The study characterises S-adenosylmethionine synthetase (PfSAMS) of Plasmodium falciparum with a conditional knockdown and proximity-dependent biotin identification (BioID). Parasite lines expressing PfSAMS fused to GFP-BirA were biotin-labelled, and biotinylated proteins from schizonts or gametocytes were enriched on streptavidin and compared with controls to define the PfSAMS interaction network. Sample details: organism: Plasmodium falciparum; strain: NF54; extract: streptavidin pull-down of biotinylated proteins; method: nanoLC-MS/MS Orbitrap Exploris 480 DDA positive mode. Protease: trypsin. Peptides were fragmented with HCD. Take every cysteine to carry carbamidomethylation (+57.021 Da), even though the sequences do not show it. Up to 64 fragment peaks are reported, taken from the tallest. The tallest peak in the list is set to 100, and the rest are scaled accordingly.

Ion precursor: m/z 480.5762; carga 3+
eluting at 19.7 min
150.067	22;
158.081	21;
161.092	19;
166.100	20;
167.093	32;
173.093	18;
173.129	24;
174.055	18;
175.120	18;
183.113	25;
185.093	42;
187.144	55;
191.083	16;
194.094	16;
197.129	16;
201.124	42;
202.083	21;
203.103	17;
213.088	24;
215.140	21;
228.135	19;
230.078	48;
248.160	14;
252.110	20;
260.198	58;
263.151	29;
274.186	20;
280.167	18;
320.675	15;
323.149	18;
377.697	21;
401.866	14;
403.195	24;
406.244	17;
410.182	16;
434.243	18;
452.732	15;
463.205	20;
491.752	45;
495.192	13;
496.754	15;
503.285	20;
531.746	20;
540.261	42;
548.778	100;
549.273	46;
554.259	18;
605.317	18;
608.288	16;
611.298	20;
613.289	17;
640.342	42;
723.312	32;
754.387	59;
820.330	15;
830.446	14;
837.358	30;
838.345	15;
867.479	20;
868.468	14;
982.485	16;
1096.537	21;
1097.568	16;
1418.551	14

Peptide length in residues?
12 residues.

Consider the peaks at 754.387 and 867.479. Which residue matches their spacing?
Peak-to-peak difference 113.092; matches leucine or isoleucine (L/I), residue mass 113.084.

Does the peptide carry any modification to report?
Nope.

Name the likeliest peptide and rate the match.
ETINDLNHNEIK
Probability correct: 0.99

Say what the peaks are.
203.103: a2, 213.088: b2-H2O, 260.198: y2, 320.675: y5++, 377.697: y6++, 434.243: y7++, 491.752: y8++, 503.285: y4, 540.261: y9-NH3++, 548.778: y9++, 605.317: y10++, 640.342: y5, 754.387: y6, 867.479: y7, 1096.537: y9

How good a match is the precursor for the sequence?
Computed m/z 480.5757, giving +1.1 ppm error.

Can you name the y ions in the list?
y2, y4, y5, y6, y7, y8, y9 and y10.

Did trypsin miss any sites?
Count: 0.